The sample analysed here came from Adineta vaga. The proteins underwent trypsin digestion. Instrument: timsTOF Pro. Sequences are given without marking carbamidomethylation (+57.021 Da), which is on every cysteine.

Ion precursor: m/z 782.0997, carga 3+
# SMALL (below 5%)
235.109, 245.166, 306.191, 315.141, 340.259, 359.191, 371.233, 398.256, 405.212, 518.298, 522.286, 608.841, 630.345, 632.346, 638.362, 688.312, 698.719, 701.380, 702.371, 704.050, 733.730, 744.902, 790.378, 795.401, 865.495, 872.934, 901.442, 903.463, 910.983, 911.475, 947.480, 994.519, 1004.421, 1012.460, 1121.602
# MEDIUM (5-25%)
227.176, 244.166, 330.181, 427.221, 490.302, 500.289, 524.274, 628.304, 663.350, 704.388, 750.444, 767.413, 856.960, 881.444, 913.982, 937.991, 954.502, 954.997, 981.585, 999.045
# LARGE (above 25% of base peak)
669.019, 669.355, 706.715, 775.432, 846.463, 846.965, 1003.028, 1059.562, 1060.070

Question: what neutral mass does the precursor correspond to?
2343.277 Da; that is (m/z − 1.00728) times 3.

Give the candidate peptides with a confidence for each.
LILPSEPIIINHTLCLGTDPK (almost certain)

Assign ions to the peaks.
227.176 b2; 244.166 y2; 340.259 b3; 359.191 y3; 427.221 internal LPSE; 524.274 internal PSEPI; 628.304 y11^2; 630.345 y6; 669.019 y18^3; 669.355 y18^3 13C; 706.715 y19^3; 750.444 b7; 790.378 y7; 846.463 y15^2; 846.965 y15^2 13C; 903.463 y8; 910.983 y16^2; 954.502 y17^2; 954.997 y17^2 13C; 994.519 y18-NH3^2; 1003.028 y18^2; 1059.562 y19^2; 1060.070 y19^2 13C